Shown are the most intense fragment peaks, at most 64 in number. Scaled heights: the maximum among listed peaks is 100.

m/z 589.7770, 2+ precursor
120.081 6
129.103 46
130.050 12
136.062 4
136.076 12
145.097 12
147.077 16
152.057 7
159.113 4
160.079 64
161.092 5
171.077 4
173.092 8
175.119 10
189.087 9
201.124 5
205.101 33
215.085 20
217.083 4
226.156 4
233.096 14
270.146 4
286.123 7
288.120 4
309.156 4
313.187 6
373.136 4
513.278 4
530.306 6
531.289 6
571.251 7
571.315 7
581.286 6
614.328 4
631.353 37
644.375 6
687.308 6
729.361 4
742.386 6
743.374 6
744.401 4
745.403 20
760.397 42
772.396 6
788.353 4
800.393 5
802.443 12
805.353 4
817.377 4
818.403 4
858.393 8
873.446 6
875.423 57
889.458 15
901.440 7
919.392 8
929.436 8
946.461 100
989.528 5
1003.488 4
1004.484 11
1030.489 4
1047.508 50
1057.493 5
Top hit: MTADETRNLQ (99%)
Chemical formula: C46H79N15O19S
Calculated monoisotopic mass: 1177.5397 Da
Bond coverage: 9 of 9
Precursor neutral mass: 1177.539 Da
Fragment annotation: y1 = 147.08, y4 = 530.31, y5 = 631.35, y6 = 760.40, y7 = 875.42, y8 = 946.46, y9 = 1047.51, b2 = 233.10, b7 = 805.35, b8 = 919.39, y1-NH3 = 130.05, y4-NH3 = 513.28, y5-NH3 = 614.33, y6-H2O = 742.39, y6-NH3 = 743.37, y7-NH3 = 858.39, y8-NH3 = 929.44, y9-NH3 = 1030.49, b2-H2O = 215.09, b3-H2O = 286.12, a2 = 205.10, internal TA-CO = 145.10, internal TA = 173.09, internal TAD = 288.12

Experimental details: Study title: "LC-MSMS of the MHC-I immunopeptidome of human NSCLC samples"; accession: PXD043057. Organism: Homo sapiens. Sample conditions: material: lung tumor tissue; clinical group: non-small cell lung carcinoma; extract: MHC class I immunoprecipitation (W6/32), eluted peptides. Proteolytic digestion was not part of the sample preparation. The peptides were measured on orbitrap.